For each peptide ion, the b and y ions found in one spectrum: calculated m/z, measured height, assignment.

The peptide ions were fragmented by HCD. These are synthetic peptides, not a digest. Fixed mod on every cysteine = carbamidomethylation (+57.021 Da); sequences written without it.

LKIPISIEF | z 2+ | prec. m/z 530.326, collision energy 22
894.566 <100> b8; 166.086 <91> y1; 705.382 <74> y6; 242.186 <73> b2; 765.523 <73> b7; 818.466 <72> y7; 355.270 <47> b3; 447.787 <46> b8++;
295.129 <39> y2; 565.407 <35> b5; 652.439 <21> b6; 495.245 <18> y4; 408.213 <7> y3; 946.561 <7> y8; 383.265 <6> b7++; 452.323 <5> b4;
608.329 <5> y5

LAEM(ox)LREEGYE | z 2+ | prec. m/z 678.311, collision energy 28
148.060 <100> y1; 1045.498 <78> b9; 185.128 <70> b2; 311.124 <54> y2; 1171.494 <53> y9; 523.253 <42> b9++; 1242.531 <40> y10; 988.477 <39> b8;
782.332 <35> y6; 1208.562 <33> b10; 1042.451 <31> y8; 895.416 <30> y7; 314.171 <23> b3; 586.250 <17> y9++; 368.145 <15> y3; 461.206 <15> b4;
604.784 <14> b10++; 730.392 <13> b6; 859.434 <13> b7; 621.769 <10> y10++; 494.742 <7> b8++; 574.291 <5> b5; 497.188 <4> y4; 430.221 <3> b7++;
626.230 <3> y5

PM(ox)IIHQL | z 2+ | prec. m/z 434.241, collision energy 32
245.095 <100> b2; 132.102 <90> y1; 358.180 <87> b3; 471.264 <57> b4; 397.219 <55> y3; 608.323 <48> b5; 304.665 <40> b5++; 770.423 <37> y6;
368.694 <33> b6++; 510.303 <32> y4; 623.388 <25> y5; 260.160 <23> y2

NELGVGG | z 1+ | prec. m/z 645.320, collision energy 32
244.093 <100> b2; 414.198 <68> b4; 357.177 <47> b3; 402.235 <8> y5; 513.267 <7> b5; 232.129 <5> y3; 289.151 <5> y4; 133.061 <2> y2